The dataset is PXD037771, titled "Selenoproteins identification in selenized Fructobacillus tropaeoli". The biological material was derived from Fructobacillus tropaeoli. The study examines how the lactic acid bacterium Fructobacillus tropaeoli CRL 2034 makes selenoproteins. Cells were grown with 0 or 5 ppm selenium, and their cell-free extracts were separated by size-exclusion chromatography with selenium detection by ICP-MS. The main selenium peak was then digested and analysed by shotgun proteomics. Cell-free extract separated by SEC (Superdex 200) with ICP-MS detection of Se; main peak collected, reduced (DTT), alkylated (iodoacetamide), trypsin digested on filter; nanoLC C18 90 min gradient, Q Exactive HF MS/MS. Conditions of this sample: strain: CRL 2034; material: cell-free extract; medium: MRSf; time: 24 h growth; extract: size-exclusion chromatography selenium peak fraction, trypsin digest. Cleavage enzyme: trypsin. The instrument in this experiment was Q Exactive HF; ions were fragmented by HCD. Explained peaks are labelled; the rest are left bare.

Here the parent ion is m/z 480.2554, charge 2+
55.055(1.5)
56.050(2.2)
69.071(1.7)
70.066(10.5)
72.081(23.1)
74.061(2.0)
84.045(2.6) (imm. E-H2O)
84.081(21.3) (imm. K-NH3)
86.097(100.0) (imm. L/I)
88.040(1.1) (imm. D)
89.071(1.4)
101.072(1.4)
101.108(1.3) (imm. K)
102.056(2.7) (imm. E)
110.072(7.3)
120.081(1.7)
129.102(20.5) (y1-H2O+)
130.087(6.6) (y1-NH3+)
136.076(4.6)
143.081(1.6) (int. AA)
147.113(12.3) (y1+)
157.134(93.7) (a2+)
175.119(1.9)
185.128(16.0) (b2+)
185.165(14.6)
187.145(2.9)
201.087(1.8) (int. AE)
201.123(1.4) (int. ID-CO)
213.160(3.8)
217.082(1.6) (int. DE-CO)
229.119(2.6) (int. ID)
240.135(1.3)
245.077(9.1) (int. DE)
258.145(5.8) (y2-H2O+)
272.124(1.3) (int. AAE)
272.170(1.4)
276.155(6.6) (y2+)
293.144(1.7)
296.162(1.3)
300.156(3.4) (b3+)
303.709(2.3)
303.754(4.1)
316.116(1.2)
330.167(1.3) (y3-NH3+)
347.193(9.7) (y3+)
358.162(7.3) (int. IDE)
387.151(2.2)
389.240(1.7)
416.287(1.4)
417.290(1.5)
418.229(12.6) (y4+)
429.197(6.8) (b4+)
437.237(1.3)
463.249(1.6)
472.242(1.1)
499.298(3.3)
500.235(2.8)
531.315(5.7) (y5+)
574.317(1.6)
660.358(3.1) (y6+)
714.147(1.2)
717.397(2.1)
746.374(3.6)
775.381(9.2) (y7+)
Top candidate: AIDEIAAEK
ID confidence: 99%
Competing matches: none
Chemical formula: C41H70N10O16
Calculated monoisotopic mass: 958.4971 Da
Error: -0.9 ppm
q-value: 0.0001
Protein match: Ribosome-recycling factor (frr, A0ABM9MSH1)
Position in protein: 166-174
Measured neutral mass: 958.496 Da
Order not fixed by the main ion series: A1-I2